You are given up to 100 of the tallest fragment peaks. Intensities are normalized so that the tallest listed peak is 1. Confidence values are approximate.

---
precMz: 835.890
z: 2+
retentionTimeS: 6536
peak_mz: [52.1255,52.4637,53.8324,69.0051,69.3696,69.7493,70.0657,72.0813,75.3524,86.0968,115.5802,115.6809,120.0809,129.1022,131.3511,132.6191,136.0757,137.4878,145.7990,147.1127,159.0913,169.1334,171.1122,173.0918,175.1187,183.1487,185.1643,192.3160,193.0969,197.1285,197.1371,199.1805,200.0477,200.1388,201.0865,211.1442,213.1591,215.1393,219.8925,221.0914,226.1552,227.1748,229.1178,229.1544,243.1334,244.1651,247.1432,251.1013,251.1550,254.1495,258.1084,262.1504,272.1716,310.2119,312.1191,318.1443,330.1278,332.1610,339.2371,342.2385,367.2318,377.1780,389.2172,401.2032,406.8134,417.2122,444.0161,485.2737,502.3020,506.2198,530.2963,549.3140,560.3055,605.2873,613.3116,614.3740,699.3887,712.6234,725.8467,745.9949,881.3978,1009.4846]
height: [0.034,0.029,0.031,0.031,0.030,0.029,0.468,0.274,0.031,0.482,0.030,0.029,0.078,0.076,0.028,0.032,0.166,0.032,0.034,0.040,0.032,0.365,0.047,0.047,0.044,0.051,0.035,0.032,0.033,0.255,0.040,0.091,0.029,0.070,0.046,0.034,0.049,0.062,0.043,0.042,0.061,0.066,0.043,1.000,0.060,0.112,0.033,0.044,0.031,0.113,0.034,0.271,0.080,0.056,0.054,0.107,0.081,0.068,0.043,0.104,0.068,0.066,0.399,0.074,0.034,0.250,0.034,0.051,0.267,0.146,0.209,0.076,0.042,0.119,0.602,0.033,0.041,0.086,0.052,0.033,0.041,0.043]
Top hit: YGPVIEMFEVEDSR - almost certain
Chemical formula: C74H111N17O25S | Monoisotopic mass: 1669.7658 Da | Protein's organism: Cryptococcus neoformans | Residues whose order the peaks leave open: Y1-G2, E6-M7, F8-E9
Annotation:
- y1, 175.1187
- y2, 262.1504
- y3, 377.1780
- y4, 506.2198
- y5, 605.2873
- y7, 881.3978
- y12^2, 725.8467
- b2, 221.0914
- b3, 318.1443
- b4, 417.2122
- b5, 530.2963
- a2, 193.0969
- a4, 389.2172
- a5, 502.3020
- int. GPV, 254.1495
- int. PVI, 310.2119
- int. GPVI, 367.2318
- Imm-P, 70.0657
- Imm-V, 72.0813
- Imm-L/I, 86.0968
- Imm-F, 120.0809
- Imm-Y, 136.0757

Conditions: The sample analysed here came from Cryptococcus neoformans VNI. Recorded for this sample: strain: clinical isolate 2807 (VNI); material: cytoplasmic protein extract of yeast cells; medium: minimal medium. Cleavage enzyme: trypsin. MS used: Q Exactive HF.